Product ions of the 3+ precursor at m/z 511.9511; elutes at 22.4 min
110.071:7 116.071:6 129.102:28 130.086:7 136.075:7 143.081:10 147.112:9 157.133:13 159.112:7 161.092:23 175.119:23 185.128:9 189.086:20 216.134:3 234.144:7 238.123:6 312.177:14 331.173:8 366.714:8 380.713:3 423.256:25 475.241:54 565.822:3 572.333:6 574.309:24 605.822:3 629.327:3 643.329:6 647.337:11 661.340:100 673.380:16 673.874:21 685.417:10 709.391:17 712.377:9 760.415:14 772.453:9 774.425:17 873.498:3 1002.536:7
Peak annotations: y1+ +R (175.119), y2+ +H (312.177), y3+ +Y (475.241), y3++ (238.123), y4+ +V (574.309), y5+ +S (661.340), y5++ (331.173), y6+ +L (774.425), y8+ +DI (1002.536), y9++ +K (565.822), y11++ +SK (673.380), b2+ +TS (189.086), b6+ (647.337), b7+ +I (760.415), b7++ (380.713), b8+ +L (873.498), y5-H2O+ (643.329), b6-H2O+ (629.327), a2+ (161.092), SK internal (216.134), imm(H) (110.071), imm(Y) (136.075)
ID: TSSKKDILSVYHR - 0.99
Modifications: none; Calculated mass: 1532.8311 Da; Protein match: Apolipophorins (100120378, A0A7M7G5E8); Precursor neutral mass: 1532.831 Da

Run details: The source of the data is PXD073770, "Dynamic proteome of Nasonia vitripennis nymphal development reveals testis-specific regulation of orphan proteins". The analysed material came from Nasonia vitripennis. Proteins were proteolysed with trypsin. The mass spectrometer used for acquisition was Q Exactive HF.